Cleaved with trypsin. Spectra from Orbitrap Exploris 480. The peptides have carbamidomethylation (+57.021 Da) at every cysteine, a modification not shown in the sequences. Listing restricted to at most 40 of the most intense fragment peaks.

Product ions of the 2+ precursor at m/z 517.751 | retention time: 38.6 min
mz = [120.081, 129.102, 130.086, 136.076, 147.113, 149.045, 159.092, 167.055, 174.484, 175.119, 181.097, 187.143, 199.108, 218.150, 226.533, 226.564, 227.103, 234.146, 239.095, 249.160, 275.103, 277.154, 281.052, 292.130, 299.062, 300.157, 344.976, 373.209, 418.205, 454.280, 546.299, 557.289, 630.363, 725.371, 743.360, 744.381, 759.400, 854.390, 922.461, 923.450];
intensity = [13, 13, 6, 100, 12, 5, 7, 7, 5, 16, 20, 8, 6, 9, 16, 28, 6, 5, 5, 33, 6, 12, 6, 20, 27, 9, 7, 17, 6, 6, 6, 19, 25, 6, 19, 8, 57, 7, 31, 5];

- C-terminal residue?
  Lysine [K].

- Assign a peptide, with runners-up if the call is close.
  YQWPSPEK [very high]

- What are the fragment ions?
  129.102 = y1-18, 130.086 = y1-17, 136.076 = immonium Y, 147.113 = y1, 159.092 = immonium W, 275.103 = b2-17, 292.130 = b2, 373.209 = y3, 557.289 = y5, 725.371 = y6-18, 743.360 = y6, 854.390 = y7-17

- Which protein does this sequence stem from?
  NAD-binding protein (FOMPIDRAFT_1166908, S8DUX9, Fomitopsis schrenkii), residues 80 to 87 (other genes whose proteins hold it: 1).

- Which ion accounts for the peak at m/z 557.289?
  It is y5 at m/z 557.289: the last 5 residues (PSPEK), charge 1+.

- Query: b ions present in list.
  b2.